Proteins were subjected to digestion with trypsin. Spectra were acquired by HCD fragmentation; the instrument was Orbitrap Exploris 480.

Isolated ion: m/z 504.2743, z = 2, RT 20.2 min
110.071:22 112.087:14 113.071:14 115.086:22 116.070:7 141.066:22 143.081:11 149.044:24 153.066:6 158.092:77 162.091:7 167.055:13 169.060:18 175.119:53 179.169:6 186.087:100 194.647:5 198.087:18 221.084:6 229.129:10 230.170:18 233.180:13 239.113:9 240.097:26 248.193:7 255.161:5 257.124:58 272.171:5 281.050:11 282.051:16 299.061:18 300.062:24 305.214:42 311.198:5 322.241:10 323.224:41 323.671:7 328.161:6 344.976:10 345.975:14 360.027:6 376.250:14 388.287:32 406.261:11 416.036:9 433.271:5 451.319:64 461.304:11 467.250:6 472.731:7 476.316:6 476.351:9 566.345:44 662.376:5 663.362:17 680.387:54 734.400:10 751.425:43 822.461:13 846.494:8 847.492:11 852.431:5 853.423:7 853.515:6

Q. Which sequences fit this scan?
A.
#1 NAAANDK(tmtpro): 0.98

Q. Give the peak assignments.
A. {"115.086": "int AA-CO", "143.081": "int AA", "158.092": "a2", "169.060": "b2-NH3", "186.087": "b2", "229.129": "a3", "239.113": "b3-H2O", "240.097": "b3-NH3", "257.124": "b3", "305.214": "intact tag", "328.161": "b4", "451.319": "y1", "566.345": "y2", "662.376": "y3-H2O", "663.362": "y3-NH3", "680.387": "y3", "734.400": "y4-NH3", "751.425": "y4", "822.461": "y5"}

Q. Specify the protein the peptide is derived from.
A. Cytoplasmic dynein 1 heavy chain 1 (DYNC1H1, Q14204), residues 3233 to 3239.

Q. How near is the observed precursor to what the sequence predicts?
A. That is an error of -2.7 ppm, since the calculated m/z is 504.2757.

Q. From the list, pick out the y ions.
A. y1, y2, y3, y4 and y5.

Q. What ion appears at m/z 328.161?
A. m/z 328.161: b4, the first 4 residues (NAAA), charge 1+.